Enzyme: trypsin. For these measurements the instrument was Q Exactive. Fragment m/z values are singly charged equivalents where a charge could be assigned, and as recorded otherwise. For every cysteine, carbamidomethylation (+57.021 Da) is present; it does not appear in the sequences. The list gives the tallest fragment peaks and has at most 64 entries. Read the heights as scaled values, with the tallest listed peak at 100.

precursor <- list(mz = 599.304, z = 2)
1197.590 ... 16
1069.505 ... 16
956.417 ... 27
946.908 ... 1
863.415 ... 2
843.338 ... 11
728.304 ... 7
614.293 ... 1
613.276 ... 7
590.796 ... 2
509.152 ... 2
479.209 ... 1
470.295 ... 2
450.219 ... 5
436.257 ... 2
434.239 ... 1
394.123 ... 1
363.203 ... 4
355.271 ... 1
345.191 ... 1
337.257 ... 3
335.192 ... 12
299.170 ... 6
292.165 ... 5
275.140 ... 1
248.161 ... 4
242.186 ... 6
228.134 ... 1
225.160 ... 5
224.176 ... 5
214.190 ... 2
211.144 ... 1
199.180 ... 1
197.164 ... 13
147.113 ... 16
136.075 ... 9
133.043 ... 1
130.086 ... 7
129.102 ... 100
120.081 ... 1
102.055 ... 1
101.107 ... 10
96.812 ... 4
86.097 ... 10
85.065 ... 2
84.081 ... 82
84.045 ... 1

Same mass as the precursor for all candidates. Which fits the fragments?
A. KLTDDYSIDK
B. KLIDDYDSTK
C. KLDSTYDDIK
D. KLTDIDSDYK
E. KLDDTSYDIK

KLIDDYDSTK (B).

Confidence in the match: 99%
Peak annotations: 129.102 -> y(1)-H2O, 84.081 -> imm. K-NH3, 956.417 -> y(8), 1069.505 -> y(9), 147.113 -> y(1), 335.192 -> y(3), 843.338 -> y(7), 101.107 -> a(1), 86.097 -> imm. L/I, 136.075 -> imm. Y, 130.086 -> y(1)-NH3, 613.276 -> y(5), 728.304 -> y(6), 242.186 -> b(2), 225.160 -> b(2)-NH3, 450.219 -> y(4), 224.176 -> b(2)-H2O, 248.161 -> y(2), 337.257 -> b(3)-H2O, 863.415 -> b(7), 470.295 -> b(4), 214.190 -> a(2), 590.796 -> parent-NH3 2+, 509.152 -> int DDYD, 355.271 -> b(3), 394.123 -> int DDY